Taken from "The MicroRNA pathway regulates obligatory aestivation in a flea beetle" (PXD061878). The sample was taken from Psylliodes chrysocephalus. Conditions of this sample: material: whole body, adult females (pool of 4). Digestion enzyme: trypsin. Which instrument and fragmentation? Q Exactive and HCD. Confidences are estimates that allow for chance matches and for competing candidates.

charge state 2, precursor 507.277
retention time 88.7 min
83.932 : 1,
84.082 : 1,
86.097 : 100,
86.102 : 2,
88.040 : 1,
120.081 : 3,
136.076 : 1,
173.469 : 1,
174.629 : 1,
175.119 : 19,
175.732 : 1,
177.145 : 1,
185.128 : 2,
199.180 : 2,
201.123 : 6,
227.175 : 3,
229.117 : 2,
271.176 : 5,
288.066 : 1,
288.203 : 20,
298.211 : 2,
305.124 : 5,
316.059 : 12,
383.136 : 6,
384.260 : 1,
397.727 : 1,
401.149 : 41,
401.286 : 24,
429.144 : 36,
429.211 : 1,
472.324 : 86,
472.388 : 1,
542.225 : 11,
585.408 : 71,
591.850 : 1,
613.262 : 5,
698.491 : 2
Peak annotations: 175.119 -> y1, 288.203 -> y2, 401.286 -> y3, 472.324 -> y4, 585.408 -> y5, 698.491 -> y6, 316.059 -> b3, 429.144 -> b4, 542.225 -> b5, 613.262 -> b6, 271.176 -> y2-NH3, 384.260 -> y3-NH3, 288.066 -> a3, 401.149 -> a4, 185.128 -> internal-LA, 199.180 -> internal-IL-CO, 201.123 -> internal-DI-CO, 227.175 -> internal-IL, 229.117 -> internal-DI, 298.211 -> internal-ILA, 86.097 -> imm L/I, 88.040 -> imm D
Leading candidate: C(pyrocam)GDILALLR
Match confidence: more likely than not
Neutral mass: 1012.539 Da